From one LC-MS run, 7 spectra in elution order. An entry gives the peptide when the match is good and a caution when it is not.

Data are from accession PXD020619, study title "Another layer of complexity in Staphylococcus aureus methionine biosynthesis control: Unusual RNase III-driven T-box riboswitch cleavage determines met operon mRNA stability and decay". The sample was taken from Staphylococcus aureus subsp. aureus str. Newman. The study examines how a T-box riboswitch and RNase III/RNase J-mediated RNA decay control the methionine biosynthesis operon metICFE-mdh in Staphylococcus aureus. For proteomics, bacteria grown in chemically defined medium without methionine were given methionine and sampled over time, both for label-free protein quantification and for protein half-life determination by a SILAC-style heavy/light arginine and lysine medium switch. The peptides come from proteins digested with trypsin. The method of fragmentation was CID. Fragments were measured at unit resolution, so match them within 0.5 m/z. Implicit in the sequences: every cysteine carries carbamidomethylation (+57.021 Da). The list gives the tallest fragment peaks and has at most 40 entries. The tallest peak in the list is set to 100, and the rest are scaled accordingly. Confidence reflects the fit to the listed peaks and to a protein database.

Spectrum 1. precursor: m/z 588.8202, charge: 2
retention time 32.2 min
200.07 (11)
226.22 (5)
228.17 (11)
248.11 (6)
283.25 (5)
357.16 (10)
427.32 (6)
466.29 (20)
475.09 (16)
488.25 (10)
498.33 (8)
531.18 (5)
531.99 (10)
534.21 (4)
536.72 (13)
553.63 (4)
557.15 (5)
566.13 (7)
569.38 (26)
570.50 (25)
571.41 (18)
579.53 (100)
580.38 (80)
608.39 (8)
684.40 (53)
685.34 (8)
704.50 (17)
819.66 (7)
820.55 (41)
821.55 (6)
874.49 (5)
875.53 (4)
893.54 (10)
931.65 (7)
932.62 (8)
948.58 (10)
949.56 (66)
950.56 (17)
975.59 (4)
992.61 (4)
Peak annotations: 427.32 (y3); 498.33 (y4); 569.38 (y5); 684.40 (y6); 820.55 (y7); 949.56 (y8); 531.99 (y9 2+); 228.17 (b2); 357.16 (b3); 608.39 (b5); 992.61 (b9); 931.65 (y8-H2O); 932.62 (y8-NH3); 466.29 (y8-H2O 2+); 975.59 (b9-NH3); 200.07 (a2); 579.53 (prec-H2O 2+); 685.34 (y6 isotope); 821.55 (y7 isotope); 950.56 (y8 isotope)
Leading candidate: NIEK(+8)DAALER(+10)
Chance of being right: 99%
Not ruled out: n/a

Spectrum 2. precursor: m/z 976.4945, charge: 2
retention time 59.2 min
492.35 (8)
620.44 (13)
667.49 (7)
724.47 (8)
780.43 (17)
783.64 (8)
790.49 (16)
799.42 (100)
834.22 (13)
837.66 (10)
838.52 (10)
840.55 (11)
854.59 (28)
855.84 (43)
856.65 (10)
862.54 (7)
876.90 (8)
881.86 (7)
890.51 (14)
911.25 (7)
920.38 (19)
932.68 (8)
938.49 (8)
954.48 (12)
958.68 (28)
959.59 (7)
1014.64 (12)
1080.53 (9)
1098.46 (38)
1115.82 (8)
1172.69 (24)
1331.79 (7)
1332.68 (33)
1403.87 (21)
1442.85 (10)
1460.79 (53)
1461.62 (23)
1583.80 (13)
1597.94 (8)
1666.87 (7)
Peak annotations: 854.59 (y8); 1014.64 (y9); 1115.82 (y10); 1172.69 (y11); 1332.68 (y12); 1403.87 (y13); 1460.79 (y14); 1597.94 (y15); 799.42 (y15 2+); 855.84 (y16 2+); 492.35 (b4); 620.44 (b6); 780.43 (b7); 938.49 (b9); 1098.46 (b10); 1583.80 (b15); 790.49 (y15-H2O 2+); 911.25 (y17-H2O 2+); 1080.53 (b10-H2O); 1666.87 (b16-H2O); 837.66 (y8-NH3 or b8); 920.38 (y17 2+ or b9-H2O); 1461.62 (y14 isotope)
Leading candidate: LQLHGACGTCPSSTITLK(+8)
Chance of being right: 99%
Not ruled out: n/a

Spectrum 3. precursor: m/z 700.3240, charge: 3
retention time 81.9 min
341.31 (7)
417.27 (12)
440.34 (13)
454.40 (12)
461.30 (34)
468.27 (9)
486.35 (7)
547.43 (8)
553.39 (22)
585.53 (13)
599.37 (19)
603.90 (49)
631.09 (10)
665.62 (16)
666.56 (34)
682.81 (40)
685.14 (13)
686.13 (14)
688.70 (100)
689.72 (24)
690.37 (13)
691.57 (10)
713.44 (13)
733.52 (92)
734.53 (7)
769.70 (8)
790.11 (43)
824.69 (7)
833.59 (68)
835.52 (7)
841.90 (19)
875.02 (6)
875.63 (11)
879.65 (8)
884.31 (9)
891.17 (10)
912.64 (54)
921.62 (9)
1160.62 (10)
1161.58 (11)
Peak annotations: 599.37 (y4); 713.44 (y5); 921.62 (y7); 461.30 (y7 2+); 547.43 (y9 2+); 603.90 (y10 2+); 733.52 (y13 2+); 790.11 (y14 2+); 833.59 (y15 2+); 884.31 (y16 2+); 912.64 (y17 2+); 875.02 (y16-H2O 2+); 417.27 (b4-NH3); 1160.62 (b12-H2O)
Leading candidate: QFGTSISGDLGDAHNWNNR(+10)
Chance of being right: 99%
Not ruled out: n/a

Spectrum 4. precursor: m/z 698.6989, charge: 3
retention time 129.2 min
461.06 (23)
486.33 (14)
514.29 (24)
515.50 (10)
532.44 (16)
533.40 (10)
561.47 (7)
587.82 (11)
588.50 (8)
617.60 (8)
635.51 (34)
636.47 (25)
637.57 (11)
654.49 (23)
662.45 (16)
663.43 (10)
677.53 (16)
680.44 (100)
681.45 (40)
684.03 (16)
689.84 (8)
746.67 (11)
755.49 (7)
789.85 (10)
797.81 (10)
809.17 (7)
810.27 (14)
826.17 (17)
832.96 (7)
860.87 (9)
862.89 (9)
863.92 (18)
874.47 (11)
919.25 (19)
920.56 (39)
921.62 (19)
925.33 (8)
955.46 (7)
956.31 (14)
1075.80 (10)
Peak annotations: 920.56 (y7); 677.53 (b6); 587.82 (b11 2+); 955.46 (b17 2+); 684.03 (b13-H2O 2+); 921.62 (y7 isotope)
Leading candidate: EGLYTIPTAEVPLTNFYR(+10)
Chance of being right: 30%
Not ruled out: something unlisted (70%)

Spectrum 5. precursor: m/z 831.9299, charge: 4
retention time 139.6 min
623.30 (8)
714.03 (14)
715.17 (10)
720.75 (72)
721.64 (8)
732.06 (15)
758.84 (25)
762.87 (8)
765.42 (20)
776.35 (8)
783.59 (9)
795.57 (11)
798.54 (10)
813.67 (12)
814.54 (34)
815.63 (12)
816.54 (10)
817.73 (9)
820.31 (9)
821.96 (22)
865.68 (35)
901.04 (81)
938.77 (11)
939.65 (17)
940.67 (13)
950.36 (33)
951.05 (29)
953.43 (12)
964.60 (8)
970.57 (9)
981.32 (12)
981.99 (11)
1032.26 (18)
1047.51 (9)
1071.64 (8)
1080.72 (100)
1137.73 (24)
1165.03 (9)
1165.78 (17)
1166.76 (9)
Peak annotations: 765.42 (y13 2+); 821.96 (y14 2+); 865.68 (y15 2+); 901.04 (y16 2+); 950.36 (y17 2+); 1032.26 (y18 2+); 1080.72 (y19 2+); 720.75 (y19 3+); 1137.73 (y20 2+); 1165.78 (b10); 762.87 (b13 2+); 798.54 (b14 2+); 1166.76 (b10 isotope)
Leading candidate: FK(+8)VPEDDVLNPYVASITDAIYFAK(+8)PNMDK(+8)
Chance of being right: 90%
Not ruled out: n/a

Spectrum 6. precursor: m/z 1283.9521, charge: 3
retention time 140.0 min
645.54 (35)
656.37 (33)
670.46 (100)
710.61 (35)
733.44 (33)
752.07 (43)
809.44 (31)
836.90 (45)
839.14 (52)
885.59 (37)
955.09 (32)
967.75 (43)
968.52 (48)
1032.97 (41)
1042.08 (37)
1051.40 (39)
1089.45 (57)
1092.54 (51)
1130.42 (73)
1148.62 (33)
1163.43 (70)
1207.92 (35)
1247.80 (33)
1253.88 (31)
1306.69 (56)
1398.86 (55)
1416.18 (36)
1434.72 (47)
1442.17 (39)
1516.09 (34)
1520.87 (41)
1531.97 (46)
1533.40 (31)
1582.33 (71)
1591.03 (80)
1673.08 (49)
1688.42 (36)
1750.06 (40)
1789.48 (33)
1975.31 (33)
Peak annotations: 670.46 (y6); 968.52 (y9); 1253.88 (y12); 1673.08 (y16); 1051.40 (y20 2+); 1750.06 (b14); 1032.97 (b17 2+); 1089.45 (b18 2+); 1591.03 (b28 2+)
Leading candidate: YENFDIR(+10)NDDTLENPAFLGNTFDAVIANPPYSAK(+8)
Chance of being right: 60%
Not ruled out: something unlisted (40%)

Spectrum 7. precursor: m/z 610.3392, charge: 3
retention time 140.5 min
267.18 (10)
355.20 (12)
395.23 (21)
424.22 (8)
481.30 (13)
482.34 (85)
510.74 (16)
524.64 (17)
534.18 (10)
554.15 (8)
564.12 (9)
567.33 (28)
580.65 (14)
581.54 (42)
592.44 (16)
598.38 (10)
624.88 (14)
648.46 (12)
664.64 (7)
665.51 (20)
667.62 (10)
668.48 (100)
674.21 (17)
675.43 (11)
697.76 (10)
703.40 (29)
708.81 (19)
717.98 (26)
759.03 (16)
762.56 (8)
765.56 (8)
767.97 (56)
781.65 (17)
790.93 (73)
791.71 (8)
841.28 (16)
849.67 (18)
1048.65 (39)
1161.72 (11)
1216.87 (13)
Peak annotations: 395.23 (y3); 482.34 (y4); 668.48 (y6); 781.65 (y7); 703.40 (y12 2+); 767.97 (y13 2+); 849.67 (y14 2+); 424.22 (b3); 1048.65 (b8); 1161.72 (b9); 624.88 (b10 2+); 717.98 (b12 2+); 759.03 (y13-H2O 2+); 665.51 (b11-H2O 2+); 765.56 (b13-H2O 2+); 267.18 (a2); 581.54 (y5 or b9 2+)
Leading candidate: MYEFLDK(+8)LISVSLPR(+10)
Chance of being right: 99%
Not ruled out: n/a